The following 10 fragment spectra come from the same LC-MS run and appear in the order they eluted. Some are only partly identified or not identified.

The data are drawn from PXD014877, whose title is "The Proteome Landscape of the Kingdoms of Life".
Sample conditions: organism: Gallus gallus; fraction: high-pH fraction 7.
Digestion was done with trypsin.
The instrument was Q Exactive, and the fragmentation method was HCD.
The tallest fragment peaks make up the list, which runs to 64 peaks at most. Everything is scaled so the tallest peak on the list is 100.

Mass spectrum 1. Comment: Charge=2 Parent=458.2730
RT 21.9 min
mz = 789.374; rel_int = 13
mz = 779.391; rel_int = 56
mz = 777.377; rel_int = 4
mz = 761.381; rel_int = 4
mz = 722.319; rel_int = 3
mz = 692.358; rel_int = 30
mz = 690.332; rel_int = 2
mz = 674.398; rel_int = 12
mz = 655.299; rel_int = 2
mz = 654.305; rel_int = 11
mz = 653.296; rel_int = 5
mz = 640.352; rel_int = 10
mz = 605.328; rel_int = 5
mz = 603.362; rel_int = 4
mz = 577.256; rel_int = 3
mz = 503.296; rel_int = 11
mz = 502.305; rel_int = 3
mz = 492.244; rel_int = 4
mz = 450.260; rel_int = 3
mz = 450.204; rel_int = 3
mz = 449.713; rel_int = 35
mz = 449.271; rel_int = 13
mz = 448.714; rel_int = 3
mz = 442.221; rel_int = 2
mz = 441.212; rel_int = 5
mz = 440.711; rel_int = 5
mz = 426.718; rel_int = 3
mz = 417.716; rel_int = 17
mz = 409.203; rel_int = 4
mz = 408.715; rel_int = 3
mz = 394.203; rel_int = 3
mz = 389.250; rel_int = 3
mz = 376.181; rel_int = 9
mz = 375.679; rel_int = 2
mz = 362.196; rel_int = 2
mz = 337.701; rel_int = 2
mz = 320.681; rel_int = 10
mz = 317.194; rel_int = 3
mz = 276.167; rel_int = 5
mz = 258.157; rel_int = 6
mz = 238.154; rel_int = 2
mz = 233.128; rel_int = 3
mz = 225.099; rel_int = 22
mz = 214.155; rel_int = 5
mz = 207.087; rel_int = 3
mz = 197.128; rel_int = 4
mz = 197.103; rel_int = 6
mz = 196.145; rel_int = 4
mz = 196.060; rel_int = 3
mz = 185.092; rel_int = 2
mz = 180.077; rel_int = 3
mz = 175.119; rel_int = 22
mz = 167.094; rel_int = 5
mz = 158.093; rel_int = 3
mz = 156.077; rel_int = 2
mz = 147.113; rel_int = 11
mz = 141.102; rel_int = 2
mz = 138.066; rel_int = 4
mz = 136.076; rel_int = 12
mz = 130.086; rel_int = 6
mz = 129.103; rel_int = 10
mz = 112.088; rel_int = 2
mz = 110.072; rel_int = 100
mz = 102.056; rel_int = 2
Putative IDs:
#1 QLATK[Carbamidomethyl]AAR (0.40)
Annotation: 175.119 is y1 | 317.194 is y3 | 502.305 is y4 | 603.362 is y5 | 674.398 is y6 | 337.701 is y6^2 | 158.093 is y1-NH3 | 214.155 is a2 | 449.271 is precursor-H2O^2 | 112.088 is immonium R-NH3

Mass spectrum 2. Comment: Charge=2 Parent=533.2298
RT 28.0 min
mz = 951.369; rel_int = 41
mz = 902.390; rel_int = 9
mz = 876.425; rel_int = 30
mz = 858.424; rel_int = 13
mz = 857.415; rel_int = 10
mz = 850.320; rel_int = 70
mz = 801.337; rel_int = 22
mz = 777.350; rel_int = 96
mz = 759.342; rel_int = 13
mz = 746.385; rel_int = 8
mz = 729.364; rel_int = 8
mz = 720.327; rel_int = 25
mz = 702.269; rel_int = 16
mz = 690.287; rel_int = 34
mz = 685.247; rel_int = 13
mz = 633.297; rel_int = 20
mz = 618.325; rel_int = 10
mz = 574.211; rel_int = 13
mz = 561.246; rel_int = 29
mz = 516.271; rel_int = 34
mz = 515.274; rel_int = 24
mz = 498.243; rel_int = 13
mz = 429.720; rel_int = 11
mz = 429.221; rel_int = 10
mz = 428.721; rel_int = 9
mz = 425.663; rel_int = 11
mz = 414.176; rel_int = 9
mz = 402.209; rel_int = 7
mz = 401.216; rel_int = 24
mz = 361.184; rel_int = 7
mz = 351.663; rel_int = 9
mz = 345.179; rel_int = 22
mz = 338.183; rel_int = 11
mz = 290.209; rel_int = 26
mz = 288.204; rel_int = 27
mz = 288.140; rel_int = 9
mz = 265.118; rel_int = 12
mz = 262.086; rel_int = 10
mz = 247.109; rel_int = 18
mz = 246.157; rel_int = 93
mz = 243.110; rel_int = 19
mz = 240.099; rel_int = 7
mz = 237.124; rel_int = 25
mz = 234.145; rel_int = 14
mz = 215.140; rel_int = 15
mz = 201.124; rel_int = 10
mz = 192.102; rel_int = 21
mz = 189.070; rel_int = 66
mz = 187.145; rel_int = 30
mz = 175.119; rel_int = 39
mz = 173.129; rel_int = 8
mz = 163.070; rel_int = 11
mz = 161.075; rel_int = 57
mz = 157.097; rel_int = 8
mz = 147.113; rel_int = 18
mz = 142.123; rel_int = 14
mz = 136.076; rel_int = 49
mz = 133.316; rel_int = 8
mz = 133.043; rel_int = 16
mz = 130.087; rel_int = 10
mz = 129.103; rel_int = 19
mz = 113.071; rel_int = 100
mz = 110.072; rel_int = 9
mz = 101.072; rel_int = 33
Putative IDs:
#1 ITC[Carbamidomethyl]EC[Carbamidomethyl]PER at M+1 (0.99)
Calculated monoisotopic mass: 1063.4427 Da
Source protein: (E3-independent) E2 ubiquitin-conjugating enzyme (UBE2O, A0A8V1ACU3)
Location: 355-362
Organism: Gallus gallus
Annotation: 175.119 is y1 | 401.216 is y3 | 561.246 is y4 | 690.287 is y5 | 850.320 is y6 | 425.663 is y6^2 | 951.369 is y7 | 215.140 is b2 | 187.145 is a2 | 133.043 is immonium C(cam)

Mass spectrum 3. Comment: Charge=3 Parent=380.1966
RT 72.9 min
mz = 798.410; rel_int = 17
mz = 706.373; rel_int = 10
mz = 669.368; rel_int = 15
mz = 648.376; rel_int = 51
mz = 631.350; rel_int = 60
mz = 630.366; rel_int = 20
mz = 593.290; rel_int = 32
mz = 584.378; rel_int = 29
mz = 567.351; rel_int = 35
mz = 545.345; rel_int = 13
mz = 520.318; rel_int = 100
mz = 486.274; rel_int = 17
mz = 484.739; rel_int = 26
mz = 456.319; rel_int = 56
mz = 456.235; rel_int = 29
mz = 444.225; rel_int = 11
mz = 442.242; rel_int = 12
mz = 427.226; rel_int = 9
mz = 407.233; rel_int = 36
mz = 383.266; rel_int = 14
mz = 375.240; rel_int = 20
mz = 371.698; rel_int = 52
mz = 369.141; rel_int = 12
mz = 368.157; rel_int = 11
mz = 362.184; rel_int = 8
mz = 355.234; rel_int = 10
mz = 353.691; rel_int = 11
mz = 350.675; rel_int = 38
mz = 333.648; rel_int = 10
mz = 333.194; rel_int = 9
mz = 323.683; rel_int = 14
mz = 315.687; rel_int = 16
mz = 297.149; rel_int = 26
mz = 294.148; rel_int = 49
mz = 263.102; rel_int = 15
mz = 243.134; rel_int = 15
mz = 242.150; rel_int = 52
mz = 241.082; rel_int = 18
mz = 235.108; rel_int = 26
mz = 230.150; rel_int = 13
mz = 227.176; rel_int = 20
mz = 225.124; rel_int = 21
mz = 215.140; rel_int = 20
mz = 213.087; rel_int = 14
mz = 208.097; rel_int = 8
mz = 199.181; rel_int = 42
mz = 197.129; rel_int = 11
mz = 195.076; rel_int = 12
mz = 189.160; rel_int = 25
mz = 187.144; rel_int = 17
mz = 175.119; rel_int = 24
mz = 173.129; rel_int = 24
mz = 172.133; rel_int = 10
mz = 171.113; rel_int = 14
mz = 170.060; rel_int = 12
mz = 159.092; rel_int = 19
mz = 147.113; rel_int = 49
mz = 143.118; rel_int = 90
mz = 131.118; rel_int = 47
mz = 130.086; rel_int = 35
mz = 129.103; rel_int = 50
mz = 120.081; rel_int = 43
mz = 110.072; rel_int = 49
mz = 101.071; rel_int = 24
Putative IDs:
#1 GLDFLHSH[Carbamidomethyl]R (0.70)
Annotation: 175.119 is y1 | 456.235 is y3 | 593.290 is y4 | 297.149 is y4^2 | 706.373 is y5 | 353.691 is y5^2 | 427.226 is y6^2 | 484.739 is y7^2 | 171.113 is b2 | 143.118 is a2 | 110.072 is immonium H | 120.081 is immonium F

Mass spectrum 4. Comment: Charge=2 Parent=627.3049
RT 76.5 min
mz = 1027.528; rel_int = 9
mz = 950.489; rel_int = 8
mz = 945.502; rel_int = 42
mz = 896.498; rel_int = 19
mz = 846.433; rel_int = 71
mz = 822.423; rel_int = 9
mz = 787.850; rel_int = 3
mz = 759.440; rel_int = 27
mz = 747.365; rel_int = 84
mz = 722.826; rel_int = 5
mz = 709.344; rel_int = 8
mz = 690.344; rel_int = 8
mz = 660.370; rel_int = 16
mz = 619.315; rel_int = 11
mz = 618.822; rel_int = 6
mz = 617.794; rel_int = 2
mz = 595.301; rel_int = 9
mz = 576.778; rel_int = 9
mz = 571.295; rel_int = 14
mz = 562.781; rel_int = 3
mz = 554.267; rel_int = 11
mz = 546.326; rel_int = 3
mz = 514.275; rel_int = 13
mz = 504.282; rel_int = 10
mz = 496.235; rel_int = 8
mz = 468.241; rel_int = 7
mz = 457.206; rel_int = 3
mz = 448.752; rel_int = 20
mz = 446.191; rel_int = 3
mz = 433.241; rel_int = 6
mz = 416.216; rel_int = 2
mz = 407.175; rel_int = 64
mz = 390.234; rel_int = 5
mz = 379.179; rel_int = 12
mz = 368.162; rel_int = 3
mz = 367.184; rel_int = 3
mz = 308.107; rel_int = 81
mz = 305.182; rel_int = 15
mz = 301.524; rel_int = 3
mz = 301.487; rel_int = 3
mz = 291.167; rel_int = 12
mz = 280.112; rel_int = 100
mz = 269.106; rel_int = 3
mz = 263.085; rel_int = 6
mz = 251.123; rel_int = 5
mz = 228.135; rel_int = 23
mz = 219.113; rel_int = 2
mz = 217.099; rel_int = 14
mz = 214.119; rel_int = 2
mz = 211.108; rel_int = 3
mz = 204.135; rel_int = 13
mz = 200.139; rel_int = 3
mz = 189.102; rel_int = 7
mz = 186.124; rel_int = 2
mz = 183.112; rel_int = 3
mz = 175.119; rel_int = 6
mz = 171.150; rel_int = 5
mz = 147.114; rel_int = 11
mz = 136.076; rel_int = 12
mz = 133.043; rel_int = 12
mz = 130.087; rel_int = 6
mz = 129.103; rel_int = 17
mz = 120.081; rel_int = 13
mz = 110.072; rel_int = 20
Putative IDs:
#1 C[Carbamidomethyl]FVVGADNVGSK at M+1 (0.98)
Calculated monoisotopic mass: 1251.5918 Da
Source protein: Large ribosomal subunit protein uL10 (RPLP0, P47826)
Location: 27-38
Organism: Gallus gallus
Annotation: 147.114 is y1 | 291.167 is y3 | 390.234 is y4 | 504.282 is y5 | 690.344 is y7 | 747.365 is y8 | 846.433 is y9 | 945.502 is y10 | 308.107 is b2 | 407.175 is b3 | 129.103 is y1-H2O | 130.087 is y1-NH3 | 133.043 is a1 | 280.112 is a2 | 379.179 is a3 | 617.794 is precursor-H2O^2 | 186.124 is int. NV-CO | 214.119 is int. NV | 228.135 is int. VGA | 120.081 is immonium F

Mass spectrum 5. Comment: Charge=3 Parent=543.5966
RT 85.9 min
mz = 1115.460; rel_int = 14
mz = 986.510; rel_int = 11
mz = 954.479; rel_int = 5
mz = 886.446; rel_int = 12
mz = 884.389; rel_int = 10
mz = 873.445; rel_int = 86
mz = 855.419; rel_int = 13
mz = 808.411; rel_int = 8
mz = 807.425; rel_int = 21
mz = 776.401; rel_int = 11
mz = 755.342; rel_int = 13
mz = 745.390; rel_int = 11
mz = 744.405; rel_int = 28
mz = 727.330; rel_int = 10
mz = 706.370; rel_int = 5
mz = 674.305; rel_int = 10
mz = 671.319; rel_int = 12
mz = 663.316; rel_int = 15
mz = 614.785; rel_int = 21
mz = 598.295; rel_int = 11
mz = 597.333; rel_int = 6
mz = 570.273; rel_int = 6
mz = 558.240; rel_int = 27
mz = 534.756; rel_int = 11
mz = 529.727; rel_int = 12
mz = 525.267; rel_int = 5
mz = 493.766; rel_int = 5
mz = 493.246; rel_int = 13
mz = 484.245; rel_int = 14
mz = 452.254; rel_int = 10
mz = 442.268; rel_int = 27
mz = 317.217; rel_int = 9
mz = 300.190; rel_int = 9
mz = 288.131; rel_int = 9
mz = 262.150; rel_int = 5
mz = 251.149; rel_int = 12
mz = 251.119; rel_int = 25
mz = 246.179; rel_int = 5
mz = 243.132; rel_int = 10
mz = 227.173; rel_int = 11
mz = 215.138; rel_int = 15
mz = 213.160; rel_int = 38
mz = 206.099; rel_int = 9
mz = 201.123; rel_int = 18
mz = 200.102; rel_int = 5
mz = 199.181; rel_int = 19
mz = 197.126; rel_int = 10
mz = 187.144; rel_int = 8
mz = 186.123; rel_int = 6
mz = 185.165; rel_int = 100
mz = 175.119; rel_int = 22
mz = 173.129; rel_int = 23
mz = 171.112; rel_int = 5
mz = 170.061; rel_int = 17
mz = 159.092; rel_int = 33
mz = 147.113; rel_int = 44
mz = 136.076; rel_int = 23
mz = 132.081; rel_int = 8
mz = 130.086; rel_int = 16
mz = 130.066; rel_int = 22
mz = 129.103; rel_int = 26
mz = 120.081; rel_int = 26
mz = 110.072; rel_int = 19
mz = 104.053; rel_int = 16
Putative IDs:
#1 WTLLGSSEGQNH[Carbamidomethyl]SR (0.70)
Annotation: 175.119 is y1 | 262.150 is y2 | 570.273 is y4 | 755.342 is y6 | 884.389 is y7 | 529.727 is y9^2 | 1115.460 is y10 | 558.240 is y10^2 | 614.785 is y11^2 | 671.319 is y12^2 | 288.131 is b2 | 745.390 is b7 | 110.072 is immonium H | 159.092 is immonium W

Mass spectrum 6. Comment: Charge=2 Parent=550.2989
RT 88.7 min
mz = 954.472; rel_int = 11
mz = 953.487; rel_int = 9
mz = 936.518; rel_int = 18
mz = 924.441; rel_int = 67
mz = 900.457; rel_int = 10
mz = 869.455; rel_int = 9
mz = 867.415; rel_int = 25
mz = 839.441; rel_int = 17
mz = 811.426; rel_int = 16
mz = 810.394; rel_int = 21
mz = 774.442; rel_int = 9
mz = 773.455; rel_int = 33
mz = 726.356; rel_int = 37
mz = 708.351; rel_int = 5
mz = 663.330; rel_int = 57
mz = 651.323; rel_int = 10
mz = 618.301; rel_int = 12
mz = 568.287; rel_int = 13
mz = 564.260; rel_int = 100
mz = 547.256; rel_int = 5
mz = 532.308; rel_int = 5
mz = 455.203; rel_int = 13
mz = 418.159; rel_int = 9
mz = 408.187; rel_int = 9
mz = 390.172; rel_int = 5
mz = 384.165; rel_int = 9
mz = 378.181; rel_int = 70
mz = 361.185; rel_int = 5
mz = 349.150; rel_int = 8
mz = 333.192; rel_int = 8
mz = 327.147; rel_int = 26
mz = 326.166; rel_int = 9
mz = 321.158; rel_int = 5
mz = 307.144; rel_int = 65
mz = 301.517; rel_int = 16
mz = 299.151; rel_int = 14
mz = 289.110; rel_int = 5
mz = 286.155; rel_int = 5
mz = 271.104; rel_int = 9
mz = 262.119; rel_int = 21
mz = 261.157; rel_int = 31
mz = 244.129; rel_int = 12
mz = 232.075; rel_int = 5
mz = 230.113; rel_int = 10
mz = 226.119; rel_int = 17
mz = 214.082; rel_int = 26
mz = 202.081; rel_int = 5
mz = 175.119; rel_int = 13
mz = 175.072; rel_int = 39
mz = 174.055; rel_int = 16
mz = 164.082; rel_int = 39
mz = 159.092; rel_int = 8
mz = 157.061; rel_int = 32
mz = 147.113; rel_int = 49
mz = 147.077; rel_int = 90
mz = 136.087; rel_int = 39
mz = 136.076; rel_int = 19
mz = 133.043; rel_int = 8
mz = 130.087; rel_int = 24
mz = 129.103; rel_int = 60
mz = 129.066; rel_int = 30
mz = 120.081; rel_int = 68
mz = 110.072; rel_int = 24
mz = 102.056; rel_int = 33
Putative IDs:
#1 [Delta:H(2)C(2)]-HYGALTGLNK (0.80)
Annotation: 147.113 is y1 | 261.157 is y2 | 532.308 is y5 | 773.455 is y8 | 936.518 is y9 | 164.082 is b1 | 327.147 is b2 | 384.165 is b3 | 455.203 is b4 | 568.287 is b5 | 726.356 is b7 | 839.441 is b8 | 953.487 is b9 | 129.103 is y1-H2O | 130.087 is y1-NH3 | 244.129 is y2-NH3 | 651.323 is b6-H2O | 326.166 is b6-H2O^2 | 708.351 is b7-H2O | 136.087 is a1 | 299.151 is a2 | 110.072 is immonium H | 136.076 is immonium Y

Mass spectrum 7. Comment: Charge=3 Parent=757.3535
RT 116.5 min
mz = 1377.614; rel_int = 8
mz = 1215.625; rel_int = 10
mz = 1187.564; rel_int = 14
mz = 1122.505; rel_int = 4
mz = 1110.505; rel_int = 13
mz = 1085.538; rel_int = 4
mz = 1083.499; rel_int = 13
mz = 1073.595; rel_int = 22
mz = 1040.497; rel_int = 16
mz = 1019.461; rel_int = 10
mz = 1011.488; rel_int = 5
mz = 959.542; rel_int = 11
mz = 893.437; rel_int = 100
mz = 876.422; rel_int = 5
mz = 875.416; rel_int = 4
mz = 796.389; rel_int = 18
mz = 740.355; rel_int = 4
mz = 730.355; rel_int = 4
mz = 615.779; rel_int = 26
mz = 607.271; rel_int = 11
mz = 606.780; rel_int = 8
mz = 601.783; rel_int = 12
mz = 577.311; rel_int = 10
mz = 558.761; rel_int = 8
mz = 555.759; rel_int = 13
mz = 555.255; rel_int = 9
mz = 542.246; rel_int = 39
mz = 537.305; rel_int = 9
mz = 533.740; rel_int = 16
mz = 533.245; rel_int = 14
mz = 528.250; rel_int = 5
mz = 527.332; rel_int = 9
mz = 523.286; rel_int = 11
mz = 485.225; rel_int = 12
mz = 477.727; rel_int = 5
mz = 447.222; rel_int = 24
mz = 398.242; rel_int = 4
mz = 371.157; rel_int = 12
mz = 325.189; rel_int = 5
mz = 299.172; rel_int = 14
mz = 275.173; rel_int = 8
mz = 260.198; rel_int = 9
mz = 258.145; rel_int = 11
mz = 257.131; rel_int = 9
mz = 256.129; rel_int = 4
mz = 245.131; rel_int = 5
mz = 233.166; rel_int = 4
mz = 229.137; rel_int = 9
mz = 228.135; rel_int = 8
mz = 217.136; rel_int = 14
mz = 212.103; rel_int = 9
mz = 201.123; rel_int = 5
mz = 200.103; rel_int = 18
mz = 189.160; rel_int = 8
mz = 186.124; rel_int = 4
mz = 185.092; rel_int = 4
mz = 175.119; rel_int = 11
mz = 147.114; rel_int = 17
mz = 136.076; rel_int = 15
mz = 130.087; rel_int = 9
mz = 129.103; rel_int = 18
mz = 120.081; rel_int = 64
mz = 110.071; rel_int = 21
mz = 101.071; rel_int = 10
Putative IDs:
#1 NPFK[Carbamidomethyl]ADHSEFFPSADTFQK (0.65)
Annotation: 147.114 is y1 | 275.173 is y2 | 523.286 is y4 | 796.389 is y7 | 893.437 is y8 | 447.222 is y8^2 | 1040.497 is y9 | 1187.564 is y10 | 212.103 is b2 | 730.355 is b6 | 477.727 is b8^2 | 1083.499 is b9 | 542.246 is b9^2 | 615.779 is b10^2 | 1377.614 is b11 | 129.103 is y1-H2O | 130.087 is y1-NH3 | 258.145 is y2-NH3 | 875.416 is y8-H2O | 876.422 is y8-NH3 | 533.245 is b9-H2O^2 | 533.740 is b9-NH3^2 | 606.780 is b10-H2O^2 | 607.271 is b10-NH3^2 | 185.092 is int. PS | 245.131 is int. PF | 256.129 is int. PSA | 371.157 is int. PSAD | 101.071 is immonium Q | 110.071 is immonium H | 120.081 is immonium F

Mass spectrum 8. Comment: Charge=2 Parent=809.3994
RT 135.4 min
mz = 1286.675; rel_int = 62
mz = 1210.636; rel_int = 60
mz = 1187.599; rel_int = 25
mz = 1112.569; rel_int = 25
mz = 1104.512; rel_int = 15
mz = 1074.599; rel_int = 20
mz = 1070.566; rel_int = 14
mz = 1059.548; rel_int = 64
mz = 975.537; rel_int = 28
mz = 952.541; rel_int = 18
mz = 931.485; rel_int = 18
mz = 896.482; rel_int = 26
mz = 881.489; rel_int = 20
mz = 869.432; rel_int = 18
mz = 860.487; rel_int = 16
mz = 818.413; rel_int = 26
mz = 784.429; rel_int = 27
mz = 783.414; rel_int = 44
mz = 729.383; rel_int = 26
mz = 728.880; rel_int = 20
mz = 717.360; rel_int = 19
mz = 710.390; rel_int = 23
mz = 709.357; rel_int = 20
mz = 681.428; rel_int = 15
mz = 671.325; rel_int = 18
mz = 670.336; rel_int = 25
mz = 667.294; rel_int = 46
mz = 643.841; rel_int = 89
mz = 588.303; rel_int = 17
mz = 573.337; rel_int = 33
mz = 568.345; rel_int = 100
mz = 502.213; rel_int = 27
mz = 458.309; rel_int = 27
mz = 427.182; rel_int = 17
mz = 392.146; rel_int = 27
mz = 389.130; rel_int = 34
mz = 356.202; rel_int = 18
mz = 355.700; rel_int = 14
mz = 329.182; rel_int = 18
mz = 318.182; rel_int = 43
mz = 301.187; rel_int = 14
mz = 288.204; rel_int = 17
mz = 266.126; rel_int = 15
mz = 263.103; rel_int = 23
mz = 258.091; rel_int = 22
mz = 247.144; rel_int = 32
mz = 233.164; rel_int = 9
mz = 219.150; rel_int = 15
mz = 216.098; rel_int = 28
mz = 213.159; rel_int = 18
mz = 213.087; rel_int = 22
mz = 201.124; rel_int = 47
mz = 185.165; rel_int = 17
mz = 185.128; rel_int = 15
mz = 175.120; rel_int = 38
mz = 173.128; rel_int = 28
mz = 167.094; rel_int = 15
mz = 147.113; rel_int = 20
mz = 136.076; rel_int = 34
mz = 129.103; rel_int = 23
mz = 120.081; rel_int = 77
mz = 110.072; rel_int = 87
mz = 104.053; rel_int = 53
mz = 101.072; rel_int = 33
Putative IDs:
#1 FDELC[Carbamidomethyl]AAELPPNLK at M+1 (0.90)
Calculated monoisotopic mass: 1615.7916 Da
Source protein: Large ribosomal subunit protein mL50 (MRPL50, Q5ZLC1)
Location: 143-156
Organism: Gallus gallus
Annotation: 147.113 is y1 | 568.345 is y5 | 681.428 is y6 | 952.541 is y9 | 1112.569 is y10 | 263.103 is b2 | 392.146 is b3 | 129.103 is y1-H2O | 120.081 is immonium F

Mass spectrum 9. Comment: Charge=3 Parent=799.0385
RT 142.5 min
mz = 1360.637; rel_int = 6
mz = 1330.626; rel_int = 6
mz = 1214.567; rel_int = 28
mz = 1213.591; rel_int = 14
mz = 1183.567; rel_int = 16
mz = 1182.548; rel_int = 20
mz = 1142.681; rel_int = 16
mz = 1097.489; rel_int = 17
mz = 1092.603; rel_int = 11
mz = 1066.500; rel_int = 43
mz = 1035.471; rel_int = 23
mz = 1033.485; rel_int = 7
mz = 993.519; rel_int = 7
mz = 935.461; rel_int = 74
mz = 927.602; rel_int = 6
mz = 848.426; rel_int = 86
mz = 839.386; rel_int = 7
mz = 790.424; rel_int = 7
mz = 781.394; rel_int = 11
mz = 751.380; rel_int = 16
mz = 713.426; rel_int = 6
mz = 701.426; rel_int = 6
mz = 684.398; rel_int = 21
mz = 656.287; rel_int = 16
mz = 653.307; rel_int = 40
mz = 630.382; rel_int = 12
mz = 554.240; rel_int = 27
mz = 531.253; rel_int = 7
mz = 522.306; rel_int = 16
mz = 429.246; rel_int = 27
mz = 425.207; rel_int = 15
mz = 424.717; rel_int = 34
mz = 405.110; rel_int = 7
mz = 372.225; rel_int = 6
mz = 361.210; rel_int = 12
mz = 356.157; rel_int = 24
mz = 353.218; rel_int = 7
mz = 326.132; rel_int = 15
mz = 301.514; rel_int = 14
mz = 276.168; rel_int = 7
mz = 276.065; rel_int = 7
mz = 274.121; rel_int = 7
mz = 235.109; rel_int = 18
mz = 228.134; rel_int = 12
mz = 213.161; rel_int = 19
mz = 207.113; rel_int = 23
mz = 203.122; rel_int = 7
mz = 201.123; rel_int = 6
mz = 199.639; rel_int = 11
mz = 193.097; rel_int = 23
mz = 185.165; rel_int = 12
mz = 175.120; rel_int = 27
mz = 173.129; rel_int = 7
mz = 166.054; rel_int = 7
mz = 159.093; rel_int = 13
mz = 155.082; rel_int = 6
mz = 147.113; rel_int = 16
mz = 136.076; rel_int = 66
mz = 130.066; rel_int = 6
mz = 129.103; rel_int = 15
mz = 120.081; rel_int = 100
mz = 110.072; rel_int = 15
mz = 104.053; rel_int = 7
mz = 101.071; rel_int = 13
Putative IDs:
#1 YASVEK[Carbamidomethyl]NGEFFMSPNDFVTR (0.55)
#2 YASVEKNGE[Carbamidomethyl]FFMSPNDFVTR (0.10)
#3 YASVE[Carbamidomethyl]KNGEFFMSPNDFVTR (0.05)
The doubt is over which residue is modified.
Annotation (top candidate): 175.120 is y1 | 276.168 is y2 | 522.306 is y4 | 751.380 is y6 | 848.426 is y7 | 424.717 is y7^2 | 935.461 is y8 | 1066.500 is y9 | 1213.591 is y10 | 1360.637 is y11 | 235.109 is b2 | 425.207 is b7^2 | 1035.471 is b9 | 1182.548 is b10 | 207.113 is a2 | 173.129 is int. VT-CO | 201.123 is int. VT | 104.053 is immonium M | 120.081 is immonium F | 136.076 is immonium Y

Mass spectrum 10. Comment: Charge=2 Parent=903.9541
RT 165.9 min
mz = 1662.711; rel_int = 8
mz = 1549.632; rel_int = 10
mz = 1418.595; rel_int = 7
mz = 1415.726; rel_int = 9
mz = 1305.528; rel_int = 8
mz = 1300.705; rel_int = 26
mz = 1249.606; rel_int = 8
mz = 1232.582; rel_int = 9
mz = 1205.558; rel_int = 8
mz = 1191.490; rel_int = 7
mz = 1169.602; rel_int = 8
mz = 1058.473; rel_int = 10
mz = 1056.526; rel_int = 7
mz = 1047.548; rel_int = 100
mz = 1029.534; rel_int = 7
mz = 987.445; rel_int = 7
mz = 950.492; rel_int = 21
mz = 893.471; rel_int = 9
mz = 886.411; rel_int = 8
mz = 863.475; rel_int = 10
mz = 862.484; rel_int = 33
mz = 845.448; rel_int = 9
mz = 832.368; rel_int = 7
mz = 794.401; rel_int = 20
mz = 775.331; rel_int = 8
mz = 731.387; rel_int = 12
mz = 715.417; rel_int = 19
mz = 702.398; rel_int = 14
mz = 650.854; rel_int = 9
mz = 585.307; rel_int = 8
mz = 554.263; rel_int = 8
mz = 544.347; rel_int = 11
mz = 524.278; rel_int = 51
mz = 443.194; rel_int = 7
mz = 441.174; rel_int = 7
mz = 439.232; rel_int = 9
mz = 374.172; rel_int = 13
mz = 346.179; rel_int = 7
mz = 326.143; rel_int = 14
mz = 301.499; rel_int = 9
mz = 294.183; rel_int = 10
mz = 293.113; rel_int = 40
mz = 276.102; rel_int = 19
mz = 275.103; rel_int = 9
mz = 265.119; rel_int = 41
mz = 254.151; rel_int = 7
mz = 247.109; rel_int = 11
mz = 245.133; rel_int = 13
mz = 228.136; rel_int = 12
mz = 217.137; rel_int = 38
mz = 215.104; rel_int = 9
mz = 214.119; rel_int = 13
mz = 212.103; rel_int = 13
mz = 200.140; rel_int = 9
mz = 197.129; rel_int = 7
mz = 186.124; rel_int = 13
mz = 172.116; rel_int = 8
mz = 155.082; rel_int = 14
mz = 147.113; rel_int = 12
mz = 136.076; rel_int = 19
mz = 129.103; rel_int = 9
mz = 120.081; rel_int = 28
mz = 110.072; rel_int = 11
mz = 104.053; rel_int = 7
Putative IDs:
#1 EYVDPNNIFGNK[Carbamidomethyl]NLL (0.35)
Annotation: 544.347 is y4 | 715.417 is y6 | 862.484 is y7 | 1300.705 is y11 | 650.854 is y11^2 | 1415.726 is y12 | 293.113 is b2 | 845.448 is y7-NH3 | 275.103 is b2-H2O | 374.172 is b3-H2O | 265.119 is a2 | 439.232 is int. PNNI | 441.174 is int. DPNN | 120.081 is immonium F | 136.076 is immonium Y